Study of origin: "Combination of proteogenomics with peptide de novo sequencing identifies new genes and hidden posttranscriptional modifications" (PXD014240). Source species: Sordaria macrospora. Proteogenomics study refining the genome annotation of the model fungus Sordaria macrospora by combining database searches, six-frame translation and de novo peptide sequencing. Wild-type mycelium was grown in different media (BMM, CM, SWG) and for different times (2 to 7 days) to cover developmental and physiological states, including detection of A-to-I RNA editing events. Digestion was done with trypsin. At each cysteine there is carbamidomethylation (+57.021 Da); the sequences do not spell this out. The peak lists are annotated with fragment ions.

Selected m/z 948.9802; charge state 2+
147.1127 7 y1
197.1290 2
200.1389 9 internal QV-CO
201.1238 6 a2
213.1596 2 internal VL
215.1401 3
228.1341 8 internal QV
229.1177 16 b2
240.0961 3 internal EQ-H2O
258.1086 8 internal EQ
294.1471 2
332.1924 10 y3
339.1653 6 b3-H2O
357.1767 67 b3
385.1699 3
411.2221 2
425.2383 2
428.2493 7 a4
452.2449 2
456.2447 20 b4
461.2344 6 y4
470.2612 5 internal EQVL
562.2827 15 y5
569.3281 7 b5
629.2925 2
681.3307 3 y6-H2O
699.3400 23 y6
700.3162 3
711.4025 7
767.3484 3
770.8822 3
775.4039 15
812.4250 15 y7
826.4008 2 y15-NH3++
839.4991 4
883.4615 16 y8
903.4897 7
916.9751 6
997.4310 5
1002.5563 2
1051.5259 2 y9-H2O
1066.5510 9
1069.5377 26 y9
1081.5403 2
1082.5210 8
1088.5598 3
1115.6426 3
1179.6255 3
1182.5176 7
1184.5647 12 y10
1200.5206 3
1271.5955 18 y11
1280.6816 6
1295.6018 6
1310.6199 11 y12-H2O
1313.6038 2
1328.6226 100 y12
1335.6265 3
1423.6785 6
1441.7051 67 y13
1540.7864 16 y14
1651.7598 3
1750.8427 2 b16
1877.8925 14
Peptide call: VEQVLGSDWALHTEGQK
Confidence: 0.99
Not ruled out: none in contention
Modifications: none
Formula: C83H129N23O28
Theoretical neutral mass: 1895.9377 Da
Precursor error: +4.3 ppm
Explained intensity: 77%
Bonds covered: 14 of 16
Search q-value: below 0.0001
Source protein: Dynein heavy chain, cytoplasmic (SMACR_00761, A0A8S9A2I0)
Location: 690-706
Observed mass: 1895.946 Da
Stretches of unproven order: V1-E2, G15-Q16